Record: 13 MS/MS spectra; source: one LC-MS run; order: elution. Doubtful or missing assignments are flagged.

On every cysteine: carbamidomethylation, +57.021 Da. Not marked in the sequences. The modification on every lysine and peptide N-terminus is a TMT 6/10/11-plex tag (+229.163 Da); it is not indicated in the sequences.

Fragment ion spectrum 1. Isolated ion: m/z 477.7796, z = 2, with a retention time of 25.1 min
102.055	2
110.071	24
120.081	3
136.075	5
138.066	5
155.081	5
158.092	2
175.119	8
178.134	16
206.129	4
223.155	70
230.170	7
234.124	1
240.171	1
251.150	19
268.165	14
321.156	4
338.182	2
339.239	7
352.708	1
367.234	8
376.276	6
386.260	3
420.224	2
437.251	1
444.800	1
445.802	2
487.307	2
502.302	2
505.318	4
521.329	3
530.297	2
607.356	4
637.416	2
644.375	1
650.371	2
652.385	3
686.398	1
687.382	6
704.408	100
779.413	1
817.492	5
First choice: no peptide assigned

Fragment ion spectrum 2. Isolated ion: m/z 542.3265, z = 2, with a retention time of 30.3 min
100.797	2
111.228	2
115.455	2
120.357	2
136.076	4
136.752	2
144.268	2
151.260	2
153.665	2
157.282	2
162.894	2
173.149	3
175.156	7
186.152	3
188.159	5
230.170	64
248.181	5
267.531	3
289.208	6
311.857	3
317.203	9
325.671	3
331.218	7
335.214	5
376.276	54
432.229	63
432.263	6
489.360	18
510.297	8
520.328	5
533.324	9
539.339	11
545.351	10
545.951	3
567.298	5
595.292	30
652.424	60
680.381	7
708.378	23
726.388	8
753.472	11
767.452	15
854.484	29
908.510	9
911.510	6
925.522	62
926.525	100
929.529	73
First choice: unknown

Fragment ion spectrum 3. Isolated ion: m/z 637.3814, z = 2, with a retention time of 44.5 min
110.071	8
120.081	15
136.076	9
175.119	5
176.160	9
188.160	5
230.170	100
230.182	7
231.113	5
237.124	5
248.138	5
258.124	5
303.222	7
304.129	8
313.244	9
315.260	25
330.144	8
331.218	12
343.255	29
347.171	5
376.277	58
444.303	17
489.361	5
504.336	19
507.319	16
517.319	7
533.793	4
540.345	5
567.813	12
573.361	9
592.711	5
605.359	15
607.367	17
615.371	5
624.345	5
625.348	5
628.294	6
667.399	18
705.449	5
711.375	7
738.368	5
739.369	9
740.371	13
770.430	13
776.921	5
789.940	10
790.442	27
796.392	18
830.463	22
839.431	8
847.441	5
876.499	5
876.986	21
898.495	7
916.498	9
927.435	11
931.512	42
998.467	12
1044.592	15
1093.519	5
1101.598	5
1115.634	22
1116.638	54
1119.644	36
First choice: unassigned

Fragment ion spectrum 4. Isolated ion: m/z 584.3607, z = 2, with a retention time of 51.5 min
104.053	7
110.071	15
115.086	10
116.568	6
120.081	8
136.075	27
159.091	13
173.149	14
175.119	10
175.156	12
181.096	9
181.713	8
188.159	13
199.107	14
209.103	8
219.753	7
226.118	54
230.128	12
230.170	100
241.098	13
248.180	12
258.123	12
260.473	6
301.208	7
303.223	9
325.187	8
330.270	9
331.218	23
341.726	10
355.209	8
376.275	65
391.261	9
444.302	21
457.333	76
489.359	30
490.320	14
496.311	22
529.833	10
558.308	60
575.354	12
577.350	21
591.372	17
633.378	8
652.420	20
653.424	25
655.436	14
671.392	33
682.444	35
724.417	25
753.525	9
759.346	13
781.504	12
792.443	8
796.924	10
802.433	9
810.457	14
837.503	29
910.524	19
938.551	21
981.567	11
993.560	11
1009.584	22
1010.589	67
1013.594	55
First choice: unknown

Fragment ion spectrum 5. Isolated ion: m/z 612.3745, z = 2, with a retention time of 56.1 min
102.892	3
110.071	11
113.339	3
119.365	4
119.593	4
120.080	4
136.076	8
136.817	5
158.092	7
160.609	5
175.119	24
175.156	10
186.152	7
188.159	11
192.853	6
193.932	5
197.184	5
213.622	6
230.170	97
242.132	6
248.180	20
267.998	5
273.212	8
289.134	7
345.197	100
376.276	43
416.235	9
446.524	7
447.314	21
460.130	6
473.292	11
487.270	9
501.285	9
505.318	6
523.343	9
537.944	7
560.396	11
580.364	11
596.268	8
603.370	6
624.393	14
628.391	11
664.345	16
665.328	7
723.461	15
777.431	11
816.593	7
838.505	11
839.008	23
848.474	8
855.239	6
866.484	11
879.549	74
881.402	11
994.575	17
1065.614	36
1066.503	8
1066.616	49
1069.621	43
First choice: AAEYIAK
Match confidence: low
Explained peaks: [(136.076, "immonium Y"), (230.170, "cleaved tag"), (273.212, "a1"), (376.276, "y1"), (447.314, "y2"), (473.292, "a3"), (501.285, "b3"), (560.396, "y3"), (603.370, "parent-H2O^2"), (664.345, "b4"), (723.461, "y4"), (777.431, "b5"), (848.474, "b6")]

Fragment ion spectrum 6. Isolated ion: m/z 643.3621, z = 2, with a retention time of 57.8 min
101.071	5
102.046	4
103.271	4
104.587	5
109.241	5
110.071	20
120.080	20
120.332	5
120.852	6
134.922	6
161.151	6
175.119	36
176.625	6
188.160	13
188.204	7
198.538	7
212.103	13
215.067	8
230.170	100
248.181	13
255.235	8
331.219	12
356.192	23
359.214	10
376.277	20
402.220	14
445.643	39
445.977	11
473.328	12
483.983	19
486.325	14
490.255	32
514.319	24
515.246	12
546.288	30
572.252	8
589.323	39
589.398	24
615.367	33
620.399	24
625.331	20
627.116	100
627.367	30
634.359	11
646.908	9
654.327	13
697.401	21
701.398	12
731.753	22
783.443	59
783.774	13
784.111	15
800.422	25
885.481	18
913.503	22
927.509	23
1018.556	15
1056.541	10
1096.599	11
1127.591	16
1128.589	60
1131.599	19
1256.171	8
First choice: EMVPNIPTR
Match confidence: medium
Explained peaks: [(175.119, "y1"), (230.170, "cleaved tag"), (331.219, "a1"), (356.192, "y3-NH3"), (359.214, "b1"), (490.255, "b2"), (589.323, "b3"), (634.359, "parent-H2O^2"), (697.401, "y6"), (800.422, "b5"), (913.503, "b6"), (927.509, "y8")]

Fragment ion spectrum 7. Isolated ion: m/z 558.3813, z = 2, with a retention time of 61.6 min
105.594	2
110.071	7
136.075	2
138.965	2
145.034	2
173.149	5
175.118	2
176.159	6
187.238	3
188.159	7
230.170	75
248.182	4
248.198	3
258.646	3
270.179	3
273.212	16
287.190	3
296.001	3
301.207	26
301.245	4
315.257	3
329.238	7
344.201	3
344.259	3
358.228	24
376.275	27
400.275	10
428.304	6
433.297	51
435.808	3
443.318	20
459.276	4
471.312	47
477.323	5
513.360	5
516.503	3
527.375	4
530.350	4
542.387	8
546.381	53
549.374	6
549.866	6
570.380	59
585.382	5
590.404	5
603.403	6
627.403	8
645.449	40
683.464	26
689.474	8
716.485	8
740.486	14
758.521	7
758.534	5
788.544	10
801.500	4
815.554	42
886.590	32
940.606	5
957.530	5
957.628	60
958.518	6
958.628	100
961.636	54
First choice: unknown

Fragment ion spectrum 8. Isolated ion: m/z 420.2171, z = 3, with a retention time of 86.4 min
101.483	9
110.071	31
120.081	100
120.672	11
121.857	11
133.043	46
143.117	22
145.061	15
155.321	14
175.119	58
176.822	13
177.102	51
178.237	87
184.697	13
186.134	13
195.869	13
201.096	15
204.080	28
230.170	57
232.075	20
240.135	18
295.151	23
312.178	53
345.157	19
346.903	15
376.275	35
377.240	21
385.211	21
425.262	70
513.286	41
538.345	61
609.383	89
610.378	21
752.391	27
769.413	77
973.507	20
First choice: no confident match

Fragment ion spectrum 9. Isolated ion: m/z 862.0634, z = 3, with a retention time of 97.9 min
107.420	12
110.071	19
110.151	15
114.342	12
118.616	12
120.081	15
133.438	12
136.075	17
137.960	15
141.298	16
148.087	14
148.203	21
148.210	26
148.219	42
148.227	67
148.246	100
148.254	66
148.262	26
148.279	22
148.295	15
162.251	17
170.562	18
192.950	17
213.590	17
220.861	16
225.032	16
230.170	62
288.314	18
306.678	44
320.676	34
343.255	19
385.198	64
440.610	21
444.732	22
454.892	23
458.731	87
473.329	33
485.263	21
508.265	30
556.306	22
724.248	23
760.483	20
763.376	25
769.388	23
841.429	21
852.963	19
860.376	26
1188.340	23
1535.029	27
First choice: CLHEFVESQTTYYAQCYR
Match confidence: low
Explained peaks: [(110.071, "immonium H"), (120.081, "immonium F"), (136.075, "immonium Y"), (230.170, "cleaved tag"), (320.676, "b3^2"), (385.198, "b4^2"), (458.731, "b5^2"), (508.265, "b6^2"), (769.388, "b4"), (860.376, "y6")]

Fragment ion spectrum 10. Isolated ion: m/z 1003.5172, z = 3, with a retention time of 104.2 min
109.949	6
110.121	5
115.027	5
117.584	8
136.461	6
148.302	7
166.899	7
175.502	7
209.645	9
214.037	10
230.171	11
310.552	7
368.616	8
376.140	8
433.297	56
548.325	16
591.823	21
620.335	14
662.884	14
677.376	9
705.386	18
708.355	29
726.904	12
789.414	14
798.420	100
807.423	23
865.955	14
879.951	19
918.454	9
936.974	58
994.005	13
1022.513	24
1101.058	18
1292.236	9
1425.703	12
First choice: unassigned

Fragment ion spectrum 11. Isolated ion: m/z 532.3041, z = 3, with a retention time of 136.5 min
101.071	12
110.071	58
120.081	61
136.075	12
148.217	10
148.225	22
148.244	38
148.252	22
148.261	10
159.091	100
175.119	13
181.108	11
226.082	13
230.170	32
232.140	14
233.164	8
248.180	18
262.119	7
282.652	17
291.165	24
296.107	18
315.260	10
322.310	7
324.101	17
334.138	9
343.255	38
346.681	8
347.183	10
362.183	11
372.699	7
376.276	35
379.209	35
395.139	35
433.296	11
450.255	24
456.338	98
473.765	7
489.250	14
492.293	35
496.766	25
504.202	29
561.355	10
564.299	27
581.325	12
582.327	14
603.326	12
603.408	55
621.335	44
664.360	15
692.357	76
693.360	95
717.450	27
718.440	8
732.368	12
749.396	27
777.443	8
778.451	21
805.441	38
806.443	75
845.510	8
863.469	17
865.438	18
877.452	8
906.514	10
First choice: none found

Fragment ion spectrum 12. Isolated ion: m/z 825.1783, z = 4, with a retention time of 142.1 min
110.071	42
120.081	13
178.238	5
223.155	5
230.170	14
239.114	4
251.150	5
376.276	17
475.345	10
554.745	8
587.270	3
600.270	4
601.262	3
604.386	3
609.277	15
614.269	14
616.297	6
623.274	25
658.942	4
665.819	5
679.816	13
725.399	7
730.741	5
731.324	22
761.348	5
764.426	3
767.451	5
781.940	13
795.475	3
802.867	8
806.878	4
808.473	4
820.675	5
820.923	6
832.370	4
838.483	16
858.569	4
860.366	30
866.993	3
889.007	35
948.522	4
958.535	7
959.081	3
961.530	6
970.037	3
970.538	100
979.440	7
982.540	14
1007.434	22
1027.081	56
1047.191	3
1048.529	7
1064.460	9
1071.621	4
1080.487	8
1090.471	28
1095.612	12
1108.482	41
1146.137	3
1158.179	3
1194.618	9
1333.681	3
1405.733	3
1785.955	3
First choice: no confident match

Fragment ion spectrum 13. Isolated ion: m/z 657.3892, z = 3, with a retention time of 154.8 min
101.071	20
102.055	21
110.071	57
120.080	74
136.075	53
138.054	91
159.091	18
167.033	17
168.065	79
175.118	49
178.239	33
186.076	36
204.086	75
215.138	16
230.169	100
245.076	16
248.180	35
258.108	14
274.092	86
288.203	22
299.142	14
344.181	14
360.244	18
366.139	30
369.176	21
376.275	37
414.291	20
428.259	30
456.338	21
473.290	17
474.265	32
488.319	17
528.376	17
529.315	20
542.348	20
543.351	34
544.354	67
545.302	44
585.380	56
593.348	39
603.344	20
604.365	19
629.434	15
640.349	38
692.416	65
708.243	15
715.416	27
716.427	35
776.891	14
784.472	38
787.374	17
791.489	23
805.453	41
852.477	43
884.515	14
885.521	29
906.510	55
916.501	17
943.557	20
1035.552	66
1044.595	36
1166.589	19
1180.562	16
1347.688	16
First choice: LLEAQAATGGIIDLLSR
Match confidence: fairly high
Mass error: +2.4 ppm | Matched intensity: 22% | Bond coverage: 9 of 16 | Order not shown by the fragments: L1-L2, A4-Q5, G9-I11, L14-S16
Explained peaks: [(101.071, "immonium Q"), (102.055, "immonium E"), (175.118, "y1"), (230.169, "cleaved tag"), (456.338, "b2"), (488.319, "y4"), (585.380, "b3"), (603.344, "y5"), (716.427, "y6"), (784.472, "b5"), (805.453, "y16-H2O^2"), (943.557, "y9"), (1044.595, "y10")]
Likely interfering peptide: VYTVVDEMFLAGEIR (3+, m/z 657.69): y2 288.203, y4 474.265, y5 545.302, b3 593.348, b4 692.416, b5 791.489, b6 906.510, b7 1035.552, b8 1166.589, y10 1180.562

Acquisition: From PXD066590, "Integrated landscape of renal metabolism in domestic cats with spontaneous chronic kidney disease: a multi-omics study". The sample was sourced from Felis catus. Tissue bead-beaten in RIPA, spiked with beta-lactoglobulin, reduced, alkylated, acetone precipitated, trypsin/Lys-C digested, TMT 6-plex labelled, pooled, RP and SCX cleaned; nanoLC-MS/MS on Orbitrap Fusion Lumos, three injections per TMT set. Protein cleavage by trypsin. Tandem mass spectra were obtained on Orbitrap Fusion Lumos.